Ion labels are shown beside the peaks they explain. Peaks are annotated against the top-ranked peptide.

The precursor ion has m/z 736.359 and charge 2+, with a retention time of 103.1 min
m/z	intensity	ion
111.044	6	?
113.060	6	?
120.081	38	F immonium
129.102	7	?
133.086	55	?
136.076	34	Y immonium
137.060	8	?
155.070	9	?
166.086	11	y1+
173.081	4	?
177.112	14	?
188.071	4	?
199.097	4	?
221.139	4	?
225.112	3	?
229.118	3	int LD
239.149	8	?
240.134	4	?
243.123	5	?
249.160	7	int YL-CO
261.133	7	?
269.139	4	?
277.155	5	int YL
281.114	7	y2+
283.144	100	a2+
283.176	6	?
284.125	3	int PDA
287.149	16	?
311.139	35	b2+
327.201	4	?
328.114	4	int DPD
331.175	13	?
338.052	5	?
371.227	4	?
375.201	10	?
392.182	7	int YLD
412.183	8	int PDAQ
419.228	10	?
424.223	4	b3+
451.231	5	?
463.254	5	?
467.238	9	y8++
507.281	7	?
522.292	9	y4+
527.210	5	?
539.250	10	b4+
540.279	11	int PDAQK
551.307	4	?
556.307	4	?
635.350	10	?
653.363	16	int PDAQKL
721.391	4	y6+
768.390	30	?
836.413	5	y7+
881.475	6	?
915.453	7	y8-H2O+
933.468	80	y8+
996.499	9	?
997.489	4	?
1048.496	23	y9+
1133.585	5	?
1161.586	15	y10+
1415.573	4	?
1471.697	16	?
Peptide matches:
1. FYLDPDAQKLDF	99%
Molecular formula: C70H98N14O21; Calculated mass: 1470.7031 Da; Share of listed intensity explained: 58%; Bond coverage: 8 of 11; From protein: Dedicator of cytokinesis protein 9 (DOCK9, Q9BZ29); Location: 339-350; Protein's organism: Homo sapiens; Neutral mass: 1470.703 Da

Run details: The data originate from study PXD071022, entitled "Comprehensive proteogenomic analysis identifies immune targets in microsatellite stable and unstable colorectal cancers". Taxonomy: Homo sapiens. Sample details: material: primary tumor tissue (sigmoid colon); clinical group: colon adenocarcinoma; extract: HLA class I peptides (W6/32 immunoprecipitation). There was no protease digestion in this experiment. Acquisition instrument: Orbitrap Ascend.